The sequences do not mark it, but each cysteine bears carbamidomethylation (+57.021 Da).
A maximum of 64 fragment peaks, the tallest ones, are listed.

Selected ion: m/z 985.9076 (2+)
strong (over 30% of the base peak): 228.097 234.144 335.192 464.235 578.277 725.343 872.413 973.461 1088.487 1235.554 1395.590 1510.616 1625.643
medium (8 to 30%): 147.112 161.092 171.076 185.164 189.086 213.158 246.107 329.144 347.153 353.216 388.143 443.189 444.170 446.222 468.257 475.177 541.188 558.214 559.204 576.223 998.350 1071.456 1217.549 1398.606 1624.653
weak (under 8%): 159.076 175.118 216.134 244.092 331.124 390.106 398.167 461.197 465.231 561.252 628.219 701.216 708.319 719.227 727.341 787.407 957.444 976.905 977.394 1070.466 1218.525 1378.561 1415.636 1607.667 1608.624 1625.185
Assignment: TSGTNDCFDTFFNETSK
Posterior probability: 0.99
Precursor error: +0.3 ppm | Explained intensity: 87% | Cleavages seen: 15 of 16 | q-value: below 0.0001 | Neutral mass: 1969.801 Da
Fragment ions:
y1: 147.112
internal GT: 159.076
a2: 161.092
b2-H2O: 171.076
b2: 189.086
y2-H2O: 216.134
b3-H2O: 228.097
y2: 234.144
internal NE: 244.092
b3: 246.107
b4-H2O: 329.144
internal TND: 331.124
y3: 335.192
b4: 347.153
internal GTND: 388.143
internal NDC: 390.106
b5-H2O: 443.189
b5-NH3: 444.170
y4-H2O: 446.222
b5: 461.197
y4: 464.235
b6-H2O: 558.214
b6-NH3: 559.204
y5-NH3: 561.252
b6: 576.223
y5: 578.277
y6-NH3: 708.319
b7-NH3: 719.227
y6: 725.343
y7: 872.413
y8: 973.461
prec-H2O^2+: 976.905
prec-NH3^2+: 977.394
b9: 998.350
y9-NH3: 1071.456
y9: 1088.487
y10-H2O: 1217.549
y10-NH3: 1218.525
y10: 1235.554
y11-NH3: 1378.561
y11: 1395.590
y12: 1510.616
y13: 1624.653
y13 13C: 1625.643

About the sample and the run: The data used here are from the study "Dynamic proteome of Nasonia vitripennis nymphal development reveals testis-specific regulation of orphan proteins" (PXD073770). The sample material stems from Nasonia vitripennis. Proteolytic enzyme: trypsin. Mass spectrometer: Q Exactive HF.